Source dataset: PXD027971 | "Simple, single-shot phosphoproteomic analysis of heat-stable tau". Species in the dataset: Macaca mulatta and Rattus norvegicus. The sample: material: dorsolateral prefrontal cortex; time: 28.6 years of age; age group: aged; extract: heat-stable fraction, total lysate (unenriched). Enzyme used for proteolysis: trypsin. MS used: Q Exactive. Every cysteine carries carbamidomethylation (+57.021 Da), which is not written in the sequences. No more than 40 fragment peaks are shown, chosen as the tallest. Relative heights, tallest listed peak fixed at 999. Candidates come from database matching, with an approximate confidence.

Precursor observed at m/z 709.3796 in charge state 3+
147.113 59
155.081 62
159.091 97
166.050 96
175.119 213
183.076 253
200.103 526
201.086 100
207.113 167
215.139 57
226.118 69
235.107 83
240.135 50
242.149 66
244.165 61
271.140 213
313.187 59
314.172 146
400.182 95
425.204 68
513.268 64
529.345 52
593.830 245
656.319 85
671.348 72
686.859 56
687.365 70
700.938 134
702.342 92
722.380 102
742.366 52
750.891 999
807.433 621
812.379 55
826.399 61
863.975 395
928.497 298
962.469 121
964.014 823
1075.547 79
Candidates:
- AQAELLGAADEATRAEIQIR, near certain, 99%
Chemical formula: C89H152N28O32
Precursor mass error: +2.0 ppm
Backbone bonds with an ion: 10 of 19
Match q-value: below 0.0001
Protein: ATP synthase F(1) complex subunit delta, mitochondrial (STK11, F7ERL9)
Residues: 137-156
Organism: Macaca mulatta
Observed mass: 2125.117 Da
Residues whose order the peaks leave open: A1-Q2, A9-D10, E11-E16, I17-I19
Peak labels:
- 175.119: y1
- 529.345: y4
- 593.830: y10²⁺
- 686.859: y12²⁺
- 722.380: y13²⁺
- 750.891: y14²⁺
- 807.433: y15²⁺
- 863.975: y16²⁺
- 928.497: y17²⁺
- 964.014: y18²⁺
- 200.103: b2
- 271.140: b3
- 400.182: b4
- 513.268: b5
- 183.076: b2-NH3
- 201.086: AE internal
- 242.149: IQ internal
- 313.187: LGAA internal
- 314.172: AEL internal
- 687.365: y12²⁺ M+1